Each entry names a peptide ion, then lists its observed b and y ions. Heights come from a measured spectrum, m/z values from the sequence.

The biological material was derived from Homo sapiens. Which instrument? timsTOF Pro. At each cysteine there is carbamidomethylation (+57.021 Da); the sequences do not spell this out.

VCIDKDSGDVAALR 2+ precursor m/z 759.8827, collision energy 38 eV
260.106 | 37 [b2+]
359.240 | 45 [y3+]
373.190 | 51 [b3+]
529.346 | 41 [y5+]
616.312 | 24 [b5+]
644.373 | 42 [y6+]
701.394 | 40 [y7+]
731.339 | 32 [b6+]
788.426 | 53 [y8+]
903.453 | 100 [y9+]
990.420 | 9 [b9+]
1031.548 | 36 [y10+]
1146.575 | 25 [y11+]
1259.659 | 31 [y12+]

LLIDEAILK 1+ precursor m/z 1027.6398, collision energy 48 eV
227.175 | 100 [b2+]
455.286 | 59 [b4+]
584.329 | 46 [b5+]
655.366 | 44 [b6+]
768.450 | 68 [b7+]
801.472 | 28 [y7+]

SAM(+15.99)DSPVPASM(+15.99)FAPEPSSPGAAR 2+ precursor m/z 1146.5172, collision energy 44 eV
471.267 | 67 [y5+]
704.292 | 85 [b7+]
742.384 | 85 [y8+]
968.480 | 100 [y10+]
1106.449 | 18 [b11+]
1333.620 | 74 [y13+]

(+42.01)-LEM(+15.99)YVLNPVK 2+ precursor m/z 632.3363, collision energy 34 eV
285.145 | 64 [b2+]
343.234 | 100 [y3+]
432.180 | 27 [b3+]
457.277 | 57 [y4+]
570.361 | 89 [y5+]
595.243 | 33 [b4+]
669.429 | 87 [y6+]
694.312 | 43 [b5+]
832.493 | 19 [y7+]
979.528 | 40 [y8+]
1018.491 | 42 [b8+]
1108.571 | 9 [y9+]

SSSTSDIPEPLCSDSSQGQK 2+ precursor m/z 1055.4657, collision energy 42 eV
262.103 | 76 [b3+]
450.183 | 16 [b5+]
460.251 | 68 [y4+]
547.283 | 80 [y5+]
565.210 | 95 [b6+]
634.315 | 13 [y6+]
678.294 | 76 [b7+]
749.342 | 49 [y7+]
775.347 | 100 [b8+]
836.374 | 64 [y8+]
904.389 | 25 [b9+]
996.405 | 25 [y9+]
1114.526 | 24 [b11+]
1206.542 | 72 [y11+]
1274.557 | 33 [b12+]
1335.584 | 25 [y12+]
1432.637 | 46 [y13+]

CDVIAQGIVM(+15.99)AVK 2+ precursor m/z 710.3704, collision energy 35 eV
276.065 | 100 [b2+]
317.218 | 39 [y3+]
375.133 | 95 [b3+]
464.254 | 29 [y4+]
488.217 | 28 [b4+]
559.254 | 37 [b5+]
563.322 | 22 [y5+]
687.313 | 7 [b6+]
733.428 | 26 [y7+]
861.486 | 80 [y8+]
932.523 | 65 [y9+]
1045.607 | 18 [y10+]
1144.676 | 20 [y11+]

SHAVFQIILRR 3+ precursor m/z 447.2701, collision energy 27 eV
225.098 | 10 [b2+]
296.135 | 8 [b3+]
335.740 | 12 [y5++]
395.204 | 12 [b4+]
444.304 | 13 [y3+]
473.303 | 19 [y7++]
522.837 | 20 [y8++]
557.388 | 9 [y4+]
558.356 | 100 [y9++]
626.885 | 6 [y10++]
670.331 | 16 [b6+]
670.472 | 12 [y5+]
783.415 | 10 [b7+]
798.531 | 21 [y6+]
945.599 | 5 [y7+]

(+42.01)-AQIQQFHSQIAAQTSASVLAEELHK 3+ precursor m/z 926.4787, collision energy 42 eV
242.114 | 71 [b2+]
284.172 | 35 [y2+]
355.198 | 44 [b3+]
397.256 | 26 [y3+]
513.285 | 46 [y9++]
526.298 | 49 [y4+]
548.803 | 58 [y10++]
555.770 | 50 [b9++]
612.312 | 56 [b10++]
642.843 | 100 [y12++]
647.831 | 78 [b11++]
655.341 | 54 [y5+]
683.349 | 38 [b12++]
706.873 | 67 [y13++]
726.378 | 29 [y6+]
742.391 | 46 [y14++]
747.378 | 71 [b13++]
758.383 | 47 [b6+]
797.902 | 64 [b14++]
839.462 | 64 [y7+]
920.453 | 73 [b17++]
938.531 | 52 [y8+]
982.474 | 71 [b8+]
1010.527 | 43 [y19++]
1025.563 | 43 [y9+]
1096.600 | 33 [y10+]
1148.090 | 23 [y21++]
1183.632 | 10 [y11+]
1223.617 | 99 [b10+]
1284.679 | 31 [y12+]
1294.654 | 64 [b11+]
1365.691 | 19 [b12+]

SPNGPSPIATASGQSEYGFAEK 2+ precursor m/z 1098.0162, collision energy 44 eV
299.135 | 76 [b3+]
494.261 | 94 [y4+]
540.241 | 76 [b6+]
551.282 | 100 [y5+]
714.346 | 90 [y6+]
750.378 | 63 [b8+]
821.415 | 83 [b9+]
922.463 | 67 [b10+]
930.420 | 96 [y8+]
993.500 | 14 [b11+]
1080.532 | 31 [b12+]

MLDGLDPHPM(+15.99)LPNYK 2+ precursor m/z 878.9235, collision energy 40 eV
310.176 | 21 [y2+]
360.159 | 16 [b3+]
417.180 | 25 [b4+]
424.219 | 20 [y3+]
521.272 | 53 [y4+]
530.264 | 31 [b5+]
634.356 | 12 [y5+]
645.291 | 100 [b6+]
781.391 | 32 [y6+]
878.444 | 60 [y7+]
879.403 | 64 [b8+]
976.456 | 13 [b9+]
1015.503 | 16 [y8+]
1112.556 | 44 [y9+]
1227.583 | 15 [y10+]
1236.575 | 18 [b11+]

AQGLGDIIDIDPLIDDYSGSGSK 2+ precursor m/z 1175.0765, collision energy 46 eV
234.145 | 100 [y2+]
370.208 | 36 [b4+]
378.198 | 79 [y4+]
427.230 | 78 [b5+]
435.220 | 36 [y5+]
522.252 | 68 [y6+]
542.257 | 71 [b6+]
655.341 | 76 [b7+]
685.315 | 90 [y7+]
768.425 | 14 [b8+]
800.342 | 14 [y8+]
883.452 | 65 [b9+]
915.369 | 99 [y9+]
996.536 | 79 [b10+]
1111.563 | 19 [b11+]
1238.590 | 82 [y12+]
1321.700 | 33 [b13+]
1353.617 | 67 [y13+]
1581.728 | 62 [y15+]
1694.812 | 31 [y16+]

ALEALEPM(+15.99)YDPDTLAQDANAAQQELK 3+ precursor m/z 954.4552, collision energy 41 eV
260.197 | 4 [y2+]
314.171 | 22 [b3+]
385.208 | 50 [b4+]
389.239 | 37 [y3+]
498.292 | 32 [b5+]
517.298 | 32 [y4+]
608.302 | 23 [y11++]
627.335 | 100 [b6+]
643.820 | 21 [y12++]
645.357 | 15 [y5+]
700.362 | 11 [y13++]
716.394 | 42 [y6+]
787.431 | 16 [y7+]
856.926 | 13 [y16++]
871.423 | 10 [b8+]
901.474 | 19 [y8+]
914.440 | 22 [y17++]
972.511 | 20 [y9+]
995.971 | 18 [y18++]
1034.486 | 15 [b9+]
1087.538 | 17 [y10+]
1118.015 | 27 [y20++]
1149.513 | 9 [b10+]
1182.537 | 23 [y21++]
1215.596 | 15 [y11+]
1239.079 | 22 [y22++]
1286.634 | 24 [y12+]
1361.593 | 8 [b12+]
1462.641 | 22 [b13+]

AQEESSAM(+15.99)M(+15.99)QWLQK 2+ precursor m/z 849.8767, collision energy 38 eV
200.103 | 75 [b2+]
329.146 | 100 [b3+]
388.255 | 66 [y3+]
458.188 | 64 [b4+]
545.220 | 50 [b5+]
574.335 | 68 [y4+]
632.252 | 12 [b6+]
702.393 | 10 [y5+]
849.429 | 59 [y6+]
850.325 | 27 [b8+]
996.464 | 53 [y7+]
1067.501 | 40 [y8+]
1154.533 | 57 [y9+]
1241.565 | 20 [y10+]
1311.498 | 28 [b11+]
1370.608 | 55 [y11+]
1552.641 | 21 [b13+]

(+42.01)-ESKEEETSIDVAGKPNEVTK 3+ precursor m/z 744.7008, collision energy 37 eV
248.160 | 32 [y2+]
347.229 | 50 [y3+]
387.187 | 40 [b3+]
436.745 | 45 [y8++]
472.264 | 41 [y9++]
481.701 | 62 [b8++]
516.230 | 48 [b4+]
521.798 | 70 [y10++]
538.243 | 40 [b9++]
579.312 | 69 [y11++]
595.757 | 34 [b10++]
635.854 | 60 [y12++]
645.273 | 8 [b5+]
645.291 | 9 [b11++]
679.370 | 44 [y13++]
687.367 | 100 [y6+]
774.315 | 61 [b6+]
794.415 | 44 [y15++]
815.462 | 45 [y7+]
858.936 | 42 [y16++]
872.484 | 40 [y8+]
923.457 | 51 [y17++]
943.521 | 41 [y9+]
962.395 | 48 [b8+]
987.505 | 31 [y18++]
1031.021 | 38 [y19++]
1042.589 | 27 [y10+]
1043.495 | 22 [b19++]
1157.616 | 19 [y11+]
1190.506 | 27 [b10+]
1357.732 | 62 [y13+]
1360.611 | 9 [b12+]